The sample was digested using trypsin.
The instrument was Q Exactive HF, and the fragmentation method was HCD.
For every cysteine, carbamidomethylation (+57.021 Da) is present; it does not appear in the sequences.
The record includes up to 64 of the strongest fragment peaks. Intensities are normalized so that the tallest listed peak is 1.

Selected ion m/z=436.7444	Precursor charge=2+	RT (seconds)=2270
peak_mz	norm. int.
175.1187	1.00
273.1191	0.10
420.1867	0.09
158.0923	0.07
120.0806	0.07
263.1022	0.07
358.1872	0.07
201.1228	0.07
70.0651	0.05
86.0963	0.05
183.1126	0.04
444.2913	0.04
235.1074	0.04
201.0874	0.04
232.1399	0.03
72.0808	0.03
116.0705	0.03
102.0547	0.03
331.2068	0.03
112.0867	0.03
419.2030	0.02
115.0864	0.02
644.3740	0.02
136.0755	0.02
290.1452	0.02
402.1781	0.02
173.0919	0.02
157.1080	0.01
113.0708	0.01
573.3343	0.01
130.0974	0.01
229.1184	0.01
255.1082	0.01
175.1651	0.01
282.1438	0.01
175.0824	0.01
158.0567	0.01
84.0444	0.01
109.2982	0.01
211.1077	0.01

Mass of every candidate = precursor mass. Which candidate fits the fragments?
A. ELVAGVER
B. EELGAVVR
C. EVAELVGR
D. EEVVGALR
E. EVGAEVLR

Candidate C. For the b and y ions, the match counts are 1 for A, 2 for B, 7 for C, 1 for D and 3 for E.

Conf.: very high
Fragment matches:
y1: 175.1187
y1-NH3: 158.0923
a2: 201.1228
L/I immonium: 86.0963
y4: 444.2913
internal AE: 201.0874
y2: 232.1399
V immonium: 72.0808
a1: 102.0547
y3: 331.2068
R-NH3 immonium: 112.0867
y6: 644.3740
internal AE-CO: 173.0919
y1-H2O: 157.1080
y5: 573.3343
b2: 229.1184
b3-H2O: 282.1438
E-H2O immonium: 84.0444
b2-H2O: 211.1077